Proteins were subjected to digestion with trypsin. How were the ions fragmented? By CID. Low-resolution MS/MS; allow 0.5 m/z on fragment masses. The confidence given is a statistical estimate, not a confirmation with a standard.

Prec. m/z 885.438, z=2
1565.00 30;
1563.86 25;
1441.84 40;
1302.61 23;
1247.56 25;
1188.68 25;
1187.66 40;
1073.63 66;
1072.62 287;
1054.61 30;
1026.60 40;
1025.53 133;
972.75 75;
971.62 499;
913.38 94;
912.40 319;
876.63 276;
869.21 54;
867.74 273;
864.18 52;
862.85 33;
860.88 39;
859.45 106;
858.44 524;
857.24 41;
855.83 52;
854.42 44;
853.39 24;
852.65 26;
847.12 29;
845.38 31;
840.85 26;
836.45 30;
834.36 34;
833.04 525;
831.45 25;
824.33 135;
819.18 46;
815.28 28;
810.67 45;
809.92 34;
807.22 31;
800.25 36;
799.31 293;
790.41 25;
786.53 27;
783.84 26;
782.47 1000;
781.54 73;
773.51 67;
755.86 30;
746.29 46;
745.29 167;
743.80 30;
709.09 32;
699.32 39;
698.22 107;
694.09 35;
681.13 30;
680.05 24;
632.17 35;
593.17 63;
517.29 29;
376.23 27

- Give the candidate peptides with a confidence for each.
  (tmt)-EASDIILTDDNFTS
Probability correct: 0.99

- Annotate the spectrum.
  517.29,b3+
632.17,b4+
698.22,y6+
699.32,y6+ M+1
745.29,b5+
746.29,b5+ M+1
799.31,y7+
800.25,y7+ M+1
858.44,b6+
859.45,b6+ M+1
876.63,precursor-H2O++
912.40,y8+
913.38,y8+ M+1
971.62,b7+
972.75,b7+ M+1
1025.53,y9+
1026.60,y9+ M+1
1054.61,b8-H2O+
1072.62,b8+
1073.63,b8+ M+1
1187.66,b9+
1188.68,b9+ M+1
1302.61,b10+
1563.86,b12+
1565.00,b12+ M+1

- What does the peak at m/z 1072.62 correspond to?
  For m/z 1072.62, the assignment is b8+: the first 8 residues (EASDIILT), charge 1+.

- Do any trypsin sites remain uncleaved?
  It has none.

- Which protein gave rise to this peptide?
  Plasma membrane calcium-transporting ATPase 3 (ATP2B3, Q16720), residues 821 to 834; the same sequence is also encoded elsewhere (other genes: 2).

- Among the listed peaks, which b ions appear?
  b3, b4, b5, b6, b7, b8, b9, b10 and b12.